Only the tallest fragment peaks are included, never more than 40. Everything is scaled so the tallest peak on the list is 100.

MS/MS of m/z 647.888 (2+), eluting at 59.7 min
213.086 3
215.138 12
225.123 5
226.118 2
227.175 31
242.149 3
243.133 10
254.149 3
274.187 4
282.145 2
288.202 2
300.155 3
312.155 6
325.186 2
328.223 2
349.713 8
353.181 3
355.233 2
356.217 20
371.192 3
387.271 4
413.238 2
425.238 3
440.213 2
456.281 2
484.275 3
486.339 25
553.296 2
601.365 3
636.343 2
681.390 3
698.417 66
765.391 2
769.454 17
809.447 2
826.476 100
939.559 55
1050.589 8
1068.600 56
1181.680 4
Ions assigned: 213.086 [int PD]; 215.138 [int LE-CO]; 225.123 [int LE-H2O]; 226.118 [int GAP]; 227.175 [b2]; 242.149 [int LGA]; 243.133 [int LE]; 274.187 [y2]; 282.145 [int ELG-H2O]; 300.155 [int ELG]; 312.155 [int PDV]; 328.223 [a3]; 349.713 [y6^2]; 356.217 [b3]; 371.192 [int ELGA]; 387.271 [y3]; 413.238 [int LELG]; 425.238 [int PDVI]; 486.339 [y4]; 601.365 [y5]; 681.390 [y6-NH3]; 698.417 [y6]; 769.454 [y7]; 826.476 [y8]; 939.559 [y9]; 1050.589 [y10-H2O]; 1068.600 [y10]; 1181.680 [y11]
Leading candidate: LLELGAPDVIVR (confidence 99%)
Molecular formula: C59H103N15O17
Cleavages seen: 10 of 11
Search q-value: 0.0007
Measured neutral mass: 1293.761 Da

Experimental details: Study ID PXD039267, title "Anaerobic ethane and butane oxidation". Sample conditions: organism: enrichment culture dominated by Candidatus Alkanivorans nitratireducens; material: enrichment culture cells; treatment: butane and nitrate; time: Phase 2 (nitrite reduction after nitrate depletion); setting: anaerobic bioreactor. Digestion was done with trypsin. Data were collected with HCD fragmentation on Q Exactive.